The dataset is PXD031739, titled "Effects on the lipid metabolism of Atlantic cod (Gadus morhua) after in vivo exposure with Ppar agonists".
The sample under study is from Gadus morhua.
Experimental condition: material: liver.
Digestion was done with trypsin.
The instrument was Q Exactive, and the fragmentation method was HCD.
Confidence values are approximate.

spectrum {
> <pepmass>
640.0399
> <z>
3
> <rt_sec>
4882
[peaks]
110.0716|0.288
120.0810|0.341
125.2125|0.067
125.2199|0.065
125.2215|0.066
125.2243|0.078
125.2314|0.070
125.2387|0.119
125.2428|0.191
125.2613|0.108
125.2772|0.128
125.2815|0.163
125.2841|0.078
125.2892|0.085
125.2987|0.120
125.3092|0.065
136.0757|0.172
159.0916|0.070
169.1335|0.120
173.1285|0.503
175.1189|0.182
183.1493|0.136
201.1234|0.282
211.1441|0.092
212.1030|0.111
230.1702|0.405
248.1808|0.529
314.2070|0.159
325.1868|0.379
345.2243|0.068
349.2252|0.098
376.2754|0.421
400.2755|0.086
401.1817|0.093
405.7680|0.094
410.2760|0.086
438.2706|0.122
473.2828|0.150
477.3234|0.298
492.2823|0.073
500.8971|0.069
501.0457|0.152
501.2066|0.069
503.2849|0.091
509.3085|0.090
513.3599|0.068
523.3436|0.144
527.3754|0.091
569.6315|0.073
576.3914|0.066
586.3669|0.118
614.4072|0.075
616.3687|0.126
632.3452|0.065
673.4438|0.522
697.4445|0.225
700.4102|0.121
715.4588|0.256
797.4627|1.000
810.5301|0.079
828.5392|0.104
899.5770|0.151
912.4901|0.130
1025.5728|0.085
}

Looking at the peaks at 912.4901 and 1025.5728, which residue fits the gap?
Gap: 113.0827 | Match: leucine or isoleucine (L/I) | Residue mass: 113.0841

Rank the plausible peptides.
  SLLAPLNLAIDPNIQAVR - 99%

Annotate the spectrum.
797.4627 (y7), 173.1285 (a2), 325.1868 (internal PLN), 201.1234 (b2), 175.1189 (y1), 314.2070 (b3), 473.2828 (y4), 912.4901 (y8), 438.2706 (internal PLNL), 700.4102 (y6), 586.3669 (y5), 509.3085 (internal PLNLA), 1025.5728 (y9), 345.2243 (y3)

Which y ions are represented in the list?
y1, y3, y4, y5, y6, y7, y8 and y9.

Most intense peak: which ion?
m/z 797.4627 is labelled y7, which refers to the last 7 residues (PNIQAVR), charge 1+.

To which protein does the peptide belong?
Keratin 8 (A0A8C4YSX2), residues 247 to 264 (shared; other genes: 2).